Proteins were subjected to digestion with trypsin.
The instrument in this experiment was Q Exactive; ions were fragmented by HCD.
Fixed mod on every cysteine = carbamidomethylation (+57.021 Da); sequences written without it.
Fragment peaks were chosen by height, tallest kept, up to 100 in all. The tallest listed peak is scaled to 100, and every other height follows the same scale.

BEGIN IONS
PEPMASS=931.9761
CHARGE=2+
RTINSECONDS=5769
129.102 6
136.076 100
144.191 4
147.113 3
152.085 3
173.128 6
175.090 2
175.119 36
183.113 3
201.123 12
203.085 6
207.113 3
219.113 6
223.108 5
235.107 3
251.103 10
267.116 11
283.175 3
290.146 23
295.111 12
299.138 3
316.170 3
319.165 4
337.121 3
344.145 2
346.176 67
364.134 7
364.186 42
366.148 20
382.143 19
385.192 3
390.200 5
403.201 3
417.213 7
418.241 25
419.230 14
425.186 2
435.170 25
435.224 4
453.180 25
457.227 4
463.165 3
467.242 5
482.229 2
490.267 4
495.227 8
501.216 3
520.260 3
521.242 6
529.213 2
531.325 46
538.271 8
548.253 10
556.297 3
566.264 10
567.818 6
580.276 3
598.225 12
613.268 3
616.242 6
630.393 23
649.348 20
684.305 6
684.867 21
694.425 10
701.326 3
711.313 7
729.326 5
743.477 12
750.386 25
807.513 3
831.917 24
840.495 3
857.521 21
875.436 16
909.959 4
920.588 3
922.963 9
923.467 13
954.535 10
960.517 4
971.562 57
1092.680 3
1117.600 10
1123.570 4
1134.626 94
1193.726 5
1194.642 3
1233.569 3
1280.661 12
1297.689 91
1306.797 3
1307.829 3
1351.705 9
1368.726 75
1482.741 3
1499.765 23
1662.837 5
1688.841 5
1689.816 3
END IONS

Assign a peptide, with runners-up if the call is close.
- LSYMAYYNNLVLKDR 99%

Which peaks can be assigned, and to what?
136.076	Imm-Y
173.128	a2
175.090	int MA-28
175.119	y1
183.113	b2-18
201.123	b2
203.085	int MA
207.113	int AY-28
223.108	int SY-28
235.107	int AY
251.103	int SY
267.116	int YM-28
290.146	y2
295.111	int YM
346.176	b3-18
364.134	int SYM-18
364.186	b3
366.148	int YMA
382.143	int SYM
418.241	y3
453.180	int SYMA
495.227	b4
529.213	int YMAY
531.325	y4
538.271	a5
548.253	b5-18
566.264	b5
567.818	y9^2+
630.393	y5
649.348	y10^2+
684.867	y11^2+
711.313	b6-18
729.326	b6
743.477	y6
750.386	y12^2+
831.917	y13^2+
840.495	y7-17
857.521	y7
875.436	y14^2+
922.963	parent-18^2+
923.467	parent-17^2+
954.535	y8-17
971.562	y8
1117.600	y9-17
1134.626	y9
1233.569	b10
1280.661	y10-17
1297.689	y10
1351.705	y11-17
1368.726	y11
1482.741	y12-17
1499.765	y12
1662.837	y13
1688.841	b14

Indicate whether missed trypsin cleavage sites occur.
The count is 1, after K13.